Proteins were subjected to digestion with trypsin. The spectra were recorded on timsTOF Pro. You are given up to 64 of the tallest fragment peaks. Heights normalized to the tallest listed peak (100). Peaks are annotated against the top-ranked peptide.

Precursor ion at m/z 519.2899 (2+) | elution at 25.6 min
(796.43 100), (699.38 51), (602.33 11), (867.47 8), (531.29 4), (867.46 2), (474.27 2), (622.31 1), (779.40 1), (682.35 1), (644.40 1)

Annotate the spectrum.
y(4) = 474.27 | y(5) +G = 531.29 | y(6) +A = 602.33 | y(7) +P = 699.38 | y(8) +P = 796.43 | y(9) +A = 867.47 | y(7)-NH3 = 682.35 | y(8)-NH3 = 779.40

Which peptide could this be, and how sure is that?
GLAPPAGGLER
Assignment confidence: very high

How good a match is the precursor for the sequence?
-1.2 ppm, based on a calculated m/z of 519.2905.

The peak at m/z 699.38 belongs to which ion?
Ion y(7) is the peak at m/z 699.38: the last 7 residues (PAGGLER), charge 1+.